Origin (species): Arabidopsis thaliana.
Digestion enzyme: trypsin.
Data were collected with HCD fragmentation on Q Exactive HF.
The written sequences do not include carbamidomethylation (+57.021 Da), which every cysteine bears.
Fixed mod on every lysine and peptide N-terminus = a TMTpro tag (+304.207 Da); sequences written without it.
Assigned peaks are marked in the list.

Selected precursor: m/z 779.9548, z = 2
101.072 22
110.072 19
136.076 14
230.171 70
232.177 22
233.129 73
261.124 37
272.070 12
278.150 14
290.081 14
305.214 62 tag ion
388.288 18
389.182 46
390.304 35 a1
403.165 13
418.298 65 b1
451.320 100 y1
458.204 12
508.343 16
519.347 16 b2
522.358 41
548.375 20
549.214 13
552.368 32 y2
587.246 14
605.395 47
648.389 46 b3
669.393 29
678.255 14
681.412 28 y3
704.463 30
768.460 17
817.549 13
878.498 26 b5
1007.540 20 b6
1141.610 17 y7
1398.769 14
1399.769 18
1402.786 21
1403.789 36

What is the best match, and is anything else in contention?
* ITEMVETK [99%]

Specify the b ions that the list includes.
b1, b2, b3, b5 and b6.